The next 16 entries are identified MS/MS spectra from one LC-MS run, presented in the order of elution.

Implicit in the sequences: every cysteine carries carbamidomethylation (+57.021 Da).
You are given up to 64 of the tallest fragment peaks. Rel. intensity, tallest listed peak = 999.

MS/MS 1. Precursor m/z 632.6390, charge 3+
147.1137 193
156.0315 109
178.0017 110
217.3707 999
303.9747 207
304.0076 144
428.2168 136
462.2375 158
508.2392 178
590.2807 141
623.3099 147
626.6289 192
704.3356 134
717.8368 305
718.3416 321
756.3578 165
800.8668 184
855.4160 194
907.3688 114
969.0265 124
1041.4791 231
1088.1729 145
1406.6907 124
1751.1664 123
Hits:
- RGELNEGVGEHQQPSMK	fairly high, 90%
Annotation: 147.1137: y1+, 428.2168: b8++, 462.2375: y4+, 590.2807: y11-H2O++, 626.6289: parent-H2O+++, 717.8368: b13++, 718.3416: y6+, 756.3578: b7+, 800.8668: b15-H2O++, 855.4160: b8+, 1041.4791: b10+

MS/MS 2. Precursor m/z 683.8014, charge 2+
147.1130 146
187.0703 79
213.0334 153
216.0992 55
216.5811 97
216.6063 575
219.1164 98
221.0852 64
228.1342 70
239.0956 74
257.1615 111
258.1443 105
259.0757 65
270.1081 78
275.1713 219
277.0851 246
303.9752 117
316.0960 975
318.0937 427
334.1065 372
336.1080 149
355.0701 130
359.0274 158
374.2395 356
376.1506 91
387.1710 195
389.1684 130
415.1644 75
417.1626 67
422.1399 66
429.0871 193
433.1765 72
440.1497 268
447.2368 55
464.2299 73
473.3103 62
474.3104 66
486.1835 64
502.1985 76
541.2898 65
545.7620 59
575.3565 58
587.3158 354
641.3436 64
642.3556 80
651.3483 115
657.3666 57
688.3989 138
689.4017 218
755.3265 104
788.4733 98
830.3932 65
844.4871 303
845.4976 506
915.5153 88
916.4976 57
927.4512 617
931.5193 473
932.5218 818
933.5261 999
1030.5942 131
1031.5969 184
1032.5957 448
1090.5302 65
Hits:
- M(+15.99)EYPGADPDTVR	fairly high, 90%
Annotation: 257.1615: y2-NH3+, 259.0757: b2-H2O+, 277.0851: b2+, 376.1506: b3-CH4SO+, 422.1399: b3-H2O+, 440.1497: b3+, 464.2299: y9++, 545.7620: y10++, 587.3158: y5+, 830.3932: y8+, 927.4512: y9+
Probable co-eluting peptide: EGM(+15.99)VSGVNTVVQK/2 at m/z 682.35, with 147.1130: y1+, 187.0703: b2+, 275.1713: y2+, 334.1065: b3+, 374.2395: y3+, 433.1765: b4+, 473.3103: y4+, 688.3989: y6+, 844.4871: y8+, 931.5193: y9+, 1030.5942: y10+

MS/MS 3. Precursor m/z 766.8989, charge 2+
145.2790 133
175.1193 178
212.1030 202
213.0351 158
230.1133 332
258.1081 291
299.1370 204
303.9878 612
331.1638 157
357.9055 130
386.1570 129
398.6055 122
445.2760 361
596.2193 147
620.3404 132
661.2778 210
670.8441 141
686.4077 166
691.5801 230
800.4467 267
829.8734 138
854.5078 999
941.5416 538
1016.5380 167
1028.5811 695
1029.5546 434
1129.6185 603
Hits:
- SSTQTSSPALQGQIK	fairly high, 90%
Annotation: 212.1030: int(TQ-H2O), 230.1133: int(TQ), 258.1081: b3-H2O+, 445.2760: y4+, 620.3404: y12-H2O++, 661.2778: b7-H2O+, 854.5078: y8+, 941.5416: y9+, 1028.5811: y10+, 1129.6185: y11+

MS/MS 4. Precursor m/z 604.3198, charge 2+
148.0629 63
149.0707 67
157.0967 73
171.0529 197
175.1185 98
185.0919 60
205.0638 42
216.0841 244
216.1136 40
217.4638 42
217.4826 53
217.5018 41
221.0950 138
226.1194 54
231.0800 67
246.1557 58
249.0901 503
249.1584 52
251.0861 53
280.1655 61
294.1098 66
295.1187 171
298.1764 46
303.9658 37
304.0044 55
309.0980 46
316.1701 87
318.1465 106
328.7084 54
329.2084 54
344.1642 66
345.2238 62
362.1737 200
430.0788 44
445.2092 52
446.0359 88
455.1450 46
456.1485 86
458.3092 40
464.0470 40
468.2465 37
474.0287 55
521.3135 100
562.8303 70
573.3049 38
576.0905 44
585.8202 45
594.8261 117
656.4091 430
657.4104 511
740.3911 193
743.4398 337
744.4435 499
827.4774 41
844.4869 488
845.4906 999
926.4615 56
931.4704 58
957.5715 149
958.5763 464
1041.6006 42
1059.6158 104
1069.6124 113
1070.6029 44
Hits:
- APIADPEPELR	fairly high, 90%
Annotation: 175.1185: y1+, 468.2465: b5+, 740.3911: y6+, 926.4615: y8+
Probable co-eluting peptide: M(+15.99)TLTSPTIVAR/2 at m/z 603.33, with 246.1557: y2+, 249.0901: b2+, 345.2238: y3+, 362.1737: b3+, 458.3092: y4+, 656.4091: y6+, 743.4398: y7+, 844.4869: y8+, 957.5715: y9+

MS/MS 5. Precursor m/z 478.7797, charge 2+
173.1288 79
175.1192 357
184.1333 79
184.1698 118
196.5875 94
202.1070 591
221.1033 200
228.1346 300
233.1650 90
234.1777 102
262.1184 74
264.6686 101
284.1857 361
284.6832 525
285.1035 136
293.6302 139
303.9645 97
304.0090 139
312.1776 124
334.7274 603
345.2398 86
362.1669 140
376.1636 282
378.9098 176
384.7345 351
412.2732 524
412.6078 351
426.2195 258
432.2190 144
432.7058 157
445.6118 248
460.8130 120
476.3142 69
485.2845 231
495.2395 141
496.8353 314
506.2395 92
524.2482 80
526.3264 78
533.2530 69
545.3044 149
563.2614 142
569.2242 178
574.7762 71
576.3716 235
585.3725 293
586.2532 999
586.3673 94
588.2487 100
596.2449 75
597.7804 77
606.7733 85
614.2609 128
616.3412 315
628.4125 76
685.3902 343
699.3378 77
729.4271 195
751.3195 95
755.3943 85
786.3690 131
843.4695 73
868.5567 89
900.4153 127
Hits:
- INIAIAGER	fairly high, 90%
Annotation: 175.1192: y1+, 228.1346: b2+, 432.2190: y4+, 545.3044: y5+, 616.3412: y6+, 729.4271: y7+, 843.4695: y8+
Probable co-eluting peptide: M(+15.99)HESLHLFNSICNHR/4 at m/z 478.47, with 285.1035: b2+, 312.1776: y2+, 426.2195: y3+, 586.2532: y4+, 614.2609: b5+, 699.3378: y5+, 751.3195: b6+, 786.3690: y6+, 900.4153: y7+

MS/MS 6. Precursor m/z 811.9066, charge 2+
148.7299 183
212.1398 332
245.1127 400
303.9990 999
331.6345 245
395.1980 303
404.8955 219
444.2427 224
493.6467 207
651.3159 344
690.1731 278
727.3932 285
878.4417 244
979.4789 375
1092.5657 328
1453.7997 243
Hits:
- DNSTLLTQVQQTM(+15.99)K	fairly high, 90%
Annotation: 395.1980: y3+, 651.3159: y5+, 878.4417: y7+, 979.4789: y8+, 1092.5657: y9+

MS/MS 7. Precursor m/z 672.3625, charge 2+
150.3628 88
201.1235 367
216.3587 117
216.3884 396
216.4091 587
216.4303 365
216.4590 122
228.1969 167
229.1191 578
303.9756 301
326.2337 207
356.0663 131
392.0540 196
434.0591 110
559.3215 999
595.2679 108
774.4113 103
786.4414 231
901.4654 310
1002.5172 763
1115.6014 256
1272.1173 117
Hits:
- EVITDNLPSSIR	fairly high, 90%
Annotation: 201.1235: a2+, 229.1191: b2+, 559.3215: y5+, 786.4414: y7+, 901.4654: y8+, 1002.5172: y9+, 1115.6014: y10+

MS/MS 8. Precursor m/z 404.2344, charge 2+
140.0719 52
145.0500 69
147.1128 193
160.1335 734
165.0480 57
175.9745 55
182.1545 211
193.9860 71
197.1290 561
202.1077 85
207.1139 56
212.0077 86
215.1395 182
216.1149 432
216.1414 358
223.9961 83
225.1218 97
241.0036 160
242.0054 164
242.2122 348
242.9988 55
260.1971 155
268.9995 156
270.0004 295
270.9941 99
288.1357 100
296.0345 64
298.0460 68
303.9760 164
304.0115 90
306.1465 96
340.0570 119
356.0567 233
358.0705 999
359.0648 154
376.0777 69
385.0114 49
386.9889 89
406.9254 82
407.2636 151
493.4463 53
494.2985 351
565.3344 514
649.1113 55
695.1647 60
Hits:
- ELASFLK	high, 98%
Annotation: 147.1128: y1+, 215.1395: a2+, 225.1218: b2-H2O+, 260.1971: y2+, 407.2636: y3+, 494.2985: y4+, 565.3344: y5+

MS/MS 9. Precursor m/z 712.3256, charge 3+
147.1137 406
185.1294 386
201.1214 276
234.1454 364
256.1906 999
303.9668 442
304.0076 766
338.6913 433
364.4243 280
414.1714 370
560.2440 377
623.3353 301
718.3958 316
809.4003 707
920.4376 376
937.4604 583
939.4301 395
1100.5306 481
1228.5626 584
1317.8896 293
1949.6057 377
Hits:
- M(+15.99)DTITNSQGAYQDAFEISK	fairly high, 90%
Annotation: 147.1137: y1+, 201.1214: int(IS), 234.1454: y2+, 338.6913: y6-H2O++, 560.2440: b5-H2O+, 623.3353: y5+, 809.4003: y7+, 920.4376: y8-NH3+, 937.4604: y8+, 1100.5306: y9+, 1228.5626: y11+

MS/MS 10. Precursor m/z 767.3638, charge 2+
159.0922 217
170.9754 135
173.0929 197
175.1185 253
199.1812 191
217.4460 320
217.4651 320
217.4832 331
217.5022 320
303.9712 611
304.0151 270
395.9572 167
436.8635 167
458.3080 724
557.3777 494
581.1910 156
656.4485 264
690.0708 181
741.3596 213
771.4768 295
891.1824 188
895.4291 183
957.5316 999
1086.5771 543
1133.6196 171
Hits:
- ATDCEGEDVVGLLR	high, 99%
Annotation: 173.0929: b2+, 175.1185: y1+, 458.3080: y4+, 557.3777: y5+, 656.4485: y6+, 771.4768: y7+, 957.5316: y9+, 1086.5771: y10+

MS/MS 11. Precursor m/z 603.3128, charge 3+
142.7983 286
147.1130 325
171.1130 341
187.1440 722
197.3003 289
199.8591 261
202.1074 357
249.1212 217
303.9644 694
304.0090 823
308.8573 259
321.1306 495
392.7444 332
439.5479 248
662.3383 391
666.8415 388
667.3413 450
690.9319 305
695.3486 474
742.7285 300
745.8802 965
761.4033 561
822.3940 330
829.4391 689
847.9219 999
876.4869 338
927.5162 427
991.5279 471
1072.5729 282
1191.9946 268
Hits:
- IGFTGPYDKPDLDTLR	fairly high, 90%
Annotation: 171.1130: b2+, 666.8415: y11++, 667.3413: y11++ 13C, 695.3486: y12++, 745.8802: y13++, 829.4391: y7+, 847.9219: y15++, 1072.5729: y9+

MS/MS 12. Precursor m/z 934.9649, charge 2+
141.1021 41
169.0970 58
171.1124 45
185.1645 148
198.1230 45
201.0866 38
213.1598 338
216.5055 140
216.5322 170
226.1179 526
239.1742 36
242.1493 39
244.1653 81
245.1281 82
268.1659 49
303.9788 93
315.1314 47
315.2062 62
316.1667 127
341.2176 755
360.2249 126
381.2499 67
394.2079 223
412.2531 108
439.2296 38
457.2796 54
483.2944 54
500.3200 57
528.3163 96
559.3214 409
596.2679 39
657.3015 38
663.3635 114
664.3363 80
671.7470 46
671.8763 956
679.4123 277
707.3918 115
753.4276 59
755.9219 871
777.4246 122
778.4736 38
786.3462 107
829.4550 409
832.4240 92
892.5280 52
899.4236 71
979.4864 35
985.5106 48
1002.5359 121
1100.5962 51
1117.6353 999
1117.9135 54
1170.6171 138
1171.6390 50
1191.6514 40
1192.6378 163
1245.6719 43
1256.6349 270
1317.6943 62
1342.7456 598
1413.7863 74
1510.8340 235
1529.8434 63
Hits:
- AVAENQPFLIEAM(+15.99)TYR	fairly high, 90%
Annotation: 171.1124: b2+, 242.1493: b3+, 439.2296: y3+, 596.2679: b6-NH3+, 657.3015: y5+, 786.3462: y6+, 899.4236: y7+, 1192.6378: y10-CH4SO+, 1256.6349: y10+
Probable co-eluting peptide: VLFPAPQPQNVPVAAPPK/2 at m/z 935.53, with 213.1598: b2+, 244.1653: y2+, 341.2176: y3+, 360.2249: b3+, 412.2531: y4+, 457.2796: b4+, 483.2944: y5+, 528.3163: b5+, 679.4123: y7+, 753.4276: b7+, 892.5280: y9+, 1117.6353: y11+, 1191.6514: b11+, 1342.7456: y13+, 1413.7863: y14+, 1510.8340: y15+, 1529.8434: b15+

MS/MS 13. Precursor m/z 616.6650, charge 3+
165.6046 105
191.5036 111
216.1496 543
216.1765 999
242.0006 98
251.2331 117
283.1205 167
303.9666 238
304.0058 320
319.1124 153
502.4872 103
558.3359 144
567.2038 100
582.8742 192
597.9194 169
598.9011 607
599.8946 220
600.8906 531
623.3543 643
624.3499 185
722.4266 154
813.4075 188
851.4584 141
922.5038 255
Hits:
- NPFFHGIIAEVPEHLK	fairly high, 90%
Annotation: 623.3543: y5+, 722.4266: y6+, 813.4075: b7+, 851.4584: y7+, 922.5038: y8+

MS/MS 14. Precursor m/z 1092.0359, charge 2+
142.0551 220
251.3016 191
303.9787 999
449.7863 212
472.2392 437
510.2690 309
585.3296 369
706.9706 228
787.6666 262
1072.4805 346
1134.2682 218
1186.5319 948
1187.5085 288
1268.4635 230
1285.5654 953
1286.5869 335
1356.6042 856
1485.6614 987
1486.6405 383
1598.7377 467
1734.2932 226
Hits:
- ITEQLIEAVNNGDFEAYTR	fairly high, 90%
Annotation: 472.2392: b4+, 510.2690: y4+, 585.3296: b5+, 1072.4805: y9+, 1186.5319: y10+, 1285.5654: y11+, 1356.6042: y12+, 1485.6614: y13+, 1598.7377: y14+

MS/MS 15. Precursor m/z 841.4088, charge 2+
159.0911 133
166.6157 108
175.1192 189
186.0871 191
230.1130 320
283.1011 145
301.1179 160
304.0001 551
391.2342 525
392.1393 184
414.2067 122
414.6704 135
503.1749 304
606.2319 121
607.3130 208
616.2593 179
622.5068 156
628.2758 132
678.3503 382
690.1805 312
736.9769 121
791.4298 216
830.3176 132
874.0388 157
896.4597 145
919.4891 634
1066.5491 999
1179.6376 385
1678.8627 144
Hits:
- DSDGQIFGALASEPFK	fairly high, 90%
Annotation: 186.0871: int(GQ), 391.2342: y3+, 503.1749: b5+, 607.3130: y5+, 616.2593: b6+, 678.3503: y6+, 791.4298: y7+, 919.4891: y9+, 1066.5491: y10+, 1179.6376: y11+

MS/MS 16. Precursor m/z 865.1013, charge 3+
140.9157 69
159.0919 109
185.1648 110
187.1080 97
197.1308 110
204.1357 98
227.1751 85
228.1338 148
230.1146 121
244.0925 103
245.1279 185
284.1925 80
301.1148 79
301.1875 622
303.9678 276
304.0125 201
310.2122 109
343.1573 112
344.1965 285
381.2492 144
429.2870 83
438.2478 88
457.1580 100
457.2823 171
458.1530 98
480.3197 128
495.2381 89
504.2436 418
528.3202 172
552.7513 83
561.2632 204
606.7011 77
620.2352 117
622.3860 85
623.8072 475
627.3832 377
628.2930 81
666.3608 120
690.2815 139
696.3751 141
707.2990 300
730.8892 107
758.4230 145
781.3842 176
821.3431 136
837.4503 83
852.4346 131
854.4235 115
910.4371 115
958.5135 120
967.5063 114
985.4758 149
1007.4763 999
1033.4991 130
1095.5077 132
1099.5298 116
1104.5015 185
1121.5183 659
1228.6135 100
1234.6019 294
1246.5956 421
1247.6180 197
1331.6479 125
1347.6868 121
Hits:
- FPVIAVMSTGNELLNPEDDLHPGK	high, 98%
Annotation: 187.1080: y2-NH3+, 204.1357: y2+, 227.1751: int(LL), 228.1338: int(LN), 244.0925: int(NE), 245.1279: b2+, 301.1148: int(GNE), 301.1875: y3+, 310.2122: int(PVI), 344.1965: b3+, 381.2492: int(PVIA), 429.2870: a4+, 438.2478: y4+, 457.1580: int(PEDD), 457.2823: b4+, 480.3197: int(PVIAV), 495.2381: y9-H2O++, 504.2436: y9++, 528.3202: b5+, 552.7513: y10-NH3++, 561.2632: y10++, 627.3832: b6+, 666.3608: y6+, 707.2990: int(PEDDLH), 758.4230: b7+, 781.3842: y7+, 910.4371: y8+, 1007.4763: y9+, 1033.4991: y19++, 1104.5015: y10-NH3+, 1121.5183: y10+, 1228.6135: b12-H2O+, 1234.6019: y11+, 1246.5956: b12+, 1347.6868: y12+

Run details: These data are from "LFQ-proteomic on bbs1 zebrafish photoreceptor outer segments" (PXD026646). The origin of the sample is Danio rerio. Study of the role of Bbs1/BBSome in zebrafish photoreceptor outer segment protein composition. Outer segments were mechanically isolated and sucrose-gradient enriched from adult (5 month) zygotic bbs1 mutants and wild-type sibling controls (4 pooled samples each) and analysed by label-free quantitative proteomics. Protein digestion was performed with trypsin. Instrument used: Q Exactive HF. Fragmentation used: HCD.